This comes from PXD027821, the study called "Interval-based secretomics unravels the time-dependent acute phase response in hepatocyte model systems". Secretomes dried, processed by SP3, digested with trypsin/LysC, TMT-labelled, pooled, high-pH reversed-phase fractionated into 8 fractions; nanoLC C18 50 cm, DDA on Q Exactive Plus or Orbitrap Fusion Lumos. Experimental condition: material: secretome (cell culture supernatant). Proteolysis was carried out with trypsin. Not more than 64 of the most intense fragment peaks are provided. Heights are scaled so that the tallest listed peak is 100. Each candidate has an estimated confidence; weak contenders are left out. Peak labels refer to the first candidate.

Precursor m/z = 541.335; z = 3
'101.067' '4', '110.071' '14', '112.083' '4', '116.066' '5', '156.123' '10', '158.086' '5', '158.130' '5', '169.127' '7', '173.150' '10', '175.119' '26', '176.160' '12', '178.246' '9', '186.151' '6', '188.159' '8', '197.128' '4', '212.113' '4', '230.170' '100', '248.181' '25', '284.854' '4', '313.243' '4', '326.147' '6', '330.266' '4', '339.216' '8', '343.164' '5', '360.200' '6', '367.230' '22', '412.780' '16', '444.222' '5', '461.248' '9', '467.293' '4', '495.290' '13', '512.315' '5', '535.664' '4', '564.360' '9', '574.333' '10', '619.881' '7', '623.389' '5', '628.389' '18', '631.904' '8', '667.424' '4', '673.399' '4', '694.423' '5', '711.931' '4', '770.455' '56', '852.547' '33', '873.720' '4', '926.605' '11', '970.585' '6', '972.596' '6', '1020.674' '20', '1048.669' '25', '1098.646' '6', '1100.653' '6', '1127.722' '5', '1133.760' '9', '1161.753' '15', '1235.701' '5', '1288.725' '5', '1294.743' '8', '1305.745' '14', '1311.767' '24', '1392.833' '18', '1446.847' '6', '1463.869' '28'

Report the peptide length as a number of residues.
Peptide length = 10 residues.

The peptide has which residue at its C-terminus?
The residue is arginine (R).

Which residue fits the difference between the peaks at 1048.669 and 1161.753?
Spacing 113.084 -> leucine or isoleucine (L/I), residue mass 113.084.

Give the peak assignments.
110.07 Imm-H | 175.12 y(1) | 230.17 cleaved tag | 360.20 y(3) | 367.23 b(1) | 444.22 y(4)-NH3 | 461.25 y(4) | 467.29 a(2) | 495.29 b(2) | 535.66 prec-NH3+++ | 564.36 y(8)++ | 574.33 y(5) | 619.88 y(9)-NH3++ | 623.39 b(7)-NH3++ | 628.39 y(9)++ | 631.90 b(7)++ | 673.40 y(6) | 770.46 y(7) | 852.55 b(3) | 1020.67 a(5) | 1048.67 b(5) | 1127.72 y(8) | 1133.76 a(6) | 1161.75 b(6)

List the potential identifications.
[TMT6plex]-HQK[TMT6plex]PVLTGQR
ID confidence: near certain

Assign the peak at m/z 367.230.
mz=367.230; ion=b(1); description=the first residue (H), charge 1+

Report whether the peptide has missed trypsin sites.
Missed sites: 0.